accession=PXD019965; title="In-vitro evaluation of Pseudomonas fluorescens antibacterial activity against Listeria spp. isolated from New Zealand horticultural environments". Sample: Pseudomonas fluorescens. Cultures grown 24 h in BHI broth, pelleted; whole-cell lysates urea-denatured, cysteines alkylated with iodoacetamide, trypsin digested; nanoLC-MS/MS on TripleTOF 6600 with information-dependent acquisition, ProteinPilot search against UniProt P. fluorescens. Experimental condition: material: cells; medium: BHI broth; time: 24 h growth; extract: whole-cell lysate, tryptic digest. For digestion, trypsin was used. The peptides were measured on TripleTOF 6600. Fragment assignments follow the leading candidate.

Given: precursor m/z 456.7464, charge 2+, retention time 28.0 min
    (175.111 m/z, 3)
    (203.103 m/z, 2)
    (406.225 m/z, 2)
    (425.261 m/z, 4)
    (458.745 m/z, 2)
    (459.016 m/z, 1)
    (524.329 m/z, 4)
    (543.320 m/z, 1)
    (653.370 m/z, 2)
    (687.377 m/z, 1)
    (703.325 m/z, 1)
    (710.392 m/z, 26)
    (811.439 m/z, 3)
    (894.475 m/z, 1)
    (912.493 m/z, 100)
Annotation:
* 425.261 = y3 +HLR
* 524.329 = y4 +V
* 653.370 = y5 +E
* 710.392 = y6 +G
* 811.439 = y7 +T
* 406.225 = y7++
* 203.103 = b2 +TT
* 912.493 = p
Sequence: TTGEVHLR [0.99]
Chemical formula: C38H65N13O13
Calculated monoisotopic mass: 911.4825 Da
Mass error: -4.6 ppm
Bond coverage: 5 of 7
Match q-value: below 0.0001
Taxon: Pseudomonas fluorescens